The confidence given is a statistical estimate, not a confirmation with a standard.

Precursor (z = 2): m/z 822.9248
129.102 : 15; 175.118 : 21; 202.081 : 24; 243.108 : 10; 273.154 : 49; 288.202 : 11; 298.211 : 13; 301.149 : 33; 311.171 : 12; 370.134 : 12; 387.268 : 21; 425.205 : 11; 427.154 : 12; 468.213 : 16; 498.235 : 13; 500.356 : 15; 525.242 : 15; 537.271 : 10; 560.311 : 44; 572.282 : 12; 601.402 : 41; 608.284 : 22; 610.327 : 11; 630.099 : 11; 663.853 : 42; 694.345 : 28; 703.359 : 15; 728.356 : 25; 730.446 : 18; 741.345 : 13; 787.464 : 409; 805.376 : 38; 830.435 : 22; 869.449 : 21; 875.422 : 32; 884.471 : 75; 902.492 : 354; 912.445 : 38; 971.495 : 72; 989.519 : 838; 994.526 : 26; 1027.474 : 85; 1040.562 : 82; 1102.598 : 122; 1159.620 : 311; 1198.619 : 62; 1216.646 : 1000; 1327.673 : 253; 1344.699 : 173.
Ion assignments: 175.118 = y1, 288.202 = y2, 387.268 = y3, 500.356 = y4, 601.402 = y5, 730.446 = y6, 787.464 = y7, 902.492 = y8, 989.519 = y9, 1102.598 = y10, 1159.620 = y11, 1216.646 = y12, 1344.699 = y13, 202.081 = b3, 301.149 = b4, 884.471 = y8-H2O, 1198.619 = y12-H2O, 1327.673 = y13-NH3, 663.853 = y13-H2O²⁺, 468.213 = b6-H2O, 525.242 = b7-H2O, 273.154 = a4, 243.108 = internal QGG
Peptide matches:
1. SGGVQGGISN[Deamidated]GETIVLR - confident, 99%
Mods: deamidation on N10
Chemical formula: C68H117N21O26
Error: -7.8 ppm
From protein: Chorismate synthase (PPAR00522_LOCUS17488, A0A7S0VEP0)
Location: 311-327
Measured neutral mass: 1643.835 Da
Order taken from the database: S1-G3

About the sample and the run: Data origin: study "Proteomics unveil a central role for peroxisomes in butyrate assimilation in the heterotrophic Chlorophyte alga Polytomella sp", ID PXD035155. This one is from Polytomella sp. SAG 198.80. Recorded for this sample: strain: SAG 198.80; material: cells; medium: HAP medium with acetate (1 gC/L); time: exponential growth phase. Enzyme: trypsin. Data were collected on Q Exactive HF.